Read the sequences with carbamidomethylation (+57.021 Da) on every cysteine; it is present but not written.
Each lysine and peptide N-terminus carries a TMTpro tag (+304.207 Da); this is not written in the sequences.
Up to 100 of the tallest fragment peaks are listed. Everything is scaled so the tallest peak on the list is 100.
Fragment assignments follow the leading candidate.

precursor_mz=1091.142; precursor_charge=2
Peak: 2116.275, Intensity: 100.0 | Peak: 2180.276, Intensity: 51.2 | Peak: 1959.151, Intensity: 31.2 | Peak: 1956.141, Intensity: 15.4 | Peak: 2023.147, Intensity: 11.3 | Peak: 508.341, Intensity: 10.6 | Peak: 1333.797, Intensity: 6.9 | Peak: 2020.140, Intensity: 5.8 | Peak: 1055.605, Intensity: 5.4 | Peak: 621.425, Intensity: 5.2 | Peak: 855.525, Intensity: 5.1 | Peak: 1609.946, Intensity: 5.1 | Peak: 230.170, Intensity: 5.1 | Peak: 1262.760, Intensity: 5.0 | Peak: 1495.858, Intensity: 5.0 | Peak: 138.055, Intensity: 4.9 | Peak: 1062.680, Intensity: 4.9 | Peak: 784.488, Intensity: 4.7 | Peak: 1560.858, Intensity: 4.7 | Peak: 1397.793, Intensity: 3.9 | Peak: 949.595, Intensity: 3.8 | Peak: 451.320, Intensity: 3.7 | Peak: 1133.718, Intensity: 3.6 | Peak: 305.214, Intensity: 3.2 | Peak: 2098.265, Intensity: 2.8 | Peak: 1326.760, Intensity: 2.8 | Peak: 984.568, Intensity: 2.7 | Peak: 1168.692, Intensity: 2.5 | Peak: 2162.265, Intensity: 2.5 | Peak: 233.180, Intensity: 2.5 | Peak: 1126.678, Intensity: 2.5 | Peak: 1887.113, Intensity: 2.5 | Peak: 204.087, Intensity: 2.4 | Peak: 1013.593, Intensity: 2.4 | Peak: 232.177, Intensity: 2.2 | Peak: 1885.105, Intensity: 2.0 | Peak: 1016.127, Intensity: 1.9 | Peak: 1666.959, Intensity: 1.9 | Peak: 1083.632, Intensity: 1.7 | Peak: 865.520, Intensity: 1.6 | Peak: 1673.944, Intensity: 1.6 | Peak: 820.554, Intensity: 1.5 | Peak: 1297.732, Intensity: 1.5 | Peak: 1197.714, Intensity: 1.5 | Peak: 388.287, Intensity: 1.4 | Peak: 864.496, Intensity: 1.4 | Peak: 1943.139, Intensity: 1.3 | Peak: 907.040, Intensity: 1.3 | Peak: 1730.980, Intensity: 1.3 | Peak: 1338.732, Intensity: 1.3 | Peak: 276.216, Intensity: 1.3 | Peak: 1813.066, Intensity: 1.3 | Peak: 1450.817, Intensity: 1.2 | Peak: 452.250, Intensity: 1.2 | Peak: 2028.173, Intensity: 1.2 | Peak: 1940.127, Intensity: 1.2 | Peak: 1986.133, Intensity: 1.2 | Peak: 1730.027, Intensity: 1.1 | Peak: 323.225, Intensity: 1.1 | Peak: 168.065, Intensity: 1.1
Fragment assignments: {"305.21": "intact tag", "451.32": "y1+", "452.25": "b1+", "508.34": "y2+", "621.43": "y3+", "784.49": "y4+", "820.55": "b2-CH4SO+", "855.53": "y5+", "865.52": "y10++", "949.60": "b3-CH4SO+", "984.57": "y6+", "1013.59": "b3+", "1055.61": "y7+", "1062.68": "b4-CH4SO+", "1126.68": "b4+", "1133.72": "b5-CH4SO+", "1168.69": "y8+", "1197.71": "b5+", "1262.76": "b6-CH4SO+", "1297.73": "y9+", "1326.76": "b6+", "1333.80": "b7-CH4SO+", "1397.79": "b7+", "1560.86": "b8+", "1609.95": "b9-CH4SO+", "1666.96": "b10-CH4SO+", "1673.94": "b9+", "1730.03": "y10+"}
Best candidate: M(ox)KEIAEAYLGK
Reliability: confident, 99%
Runners-up: none found
Mods: oxidation on M1
Chemical formula: C80[13C]21H168N16[15N]6O27S
Theoretical neutral mass: 2180.2697 Da
Backbone bonds with an ion: 10 of 10
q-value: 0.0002
Order not fixed by the main ion series: none

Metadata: The sample was taken from Rattus norvegicus. Recorded for this sample: material: hippocampus; time: aged (70 weeks old at start); tmt mix: ethanol gavage and water gavage rats; fraction: 8. The peptides result from digestion with trypsin. Source instrument: Q Exactive HF.